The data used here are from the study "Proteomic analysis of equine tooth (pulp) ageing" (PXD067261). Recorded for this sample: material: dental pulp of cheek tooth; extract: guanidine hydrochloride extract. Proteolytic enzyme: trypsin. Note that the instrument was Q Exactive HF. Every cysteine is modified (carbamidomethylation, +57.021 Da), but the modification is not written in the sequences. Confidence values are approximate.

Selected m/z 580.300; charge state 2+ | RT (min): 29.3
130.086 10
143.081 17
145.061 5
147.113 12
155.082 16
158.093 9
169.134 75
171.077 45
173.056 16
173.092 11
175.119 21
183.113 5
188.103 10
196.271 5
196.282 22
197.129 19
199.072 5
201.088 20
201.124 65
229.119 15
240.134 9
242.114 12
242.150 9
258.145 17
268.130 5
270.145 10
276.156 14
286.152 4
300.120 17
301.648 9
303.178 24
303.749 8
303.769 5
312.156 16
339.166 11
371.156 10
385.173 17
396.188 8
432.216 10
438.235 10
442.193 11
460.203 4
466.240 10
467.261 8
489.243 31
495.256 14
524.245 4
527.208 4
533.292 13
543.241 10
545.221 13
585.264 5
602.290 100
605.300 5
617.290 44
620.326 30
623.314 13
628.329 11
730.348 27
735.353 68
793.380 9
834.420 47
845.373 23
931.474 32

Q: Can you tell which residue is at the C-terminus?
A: Lysine, K.

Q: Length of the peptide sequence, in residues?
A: 11 residues long.

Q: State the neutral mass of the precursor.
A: Subtract 1.00728 from the m/z and multiply the result by 2: 1158.585 Da.

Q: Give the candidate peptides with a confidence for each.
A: {"VEPVDSSGIEK": "very strong"}

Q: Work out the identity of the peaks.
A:
130.086,y1-NH3
147.113,y1
201.124,a2
229.119,b2
258.145,y2-H2O
276.156,y2
312.156,internal-PVD
466.240,y9^2
533.292,y5
543.241,internal-PVDSSG
620.326,y6
735.353,y7
834.420,y8
931.474,y9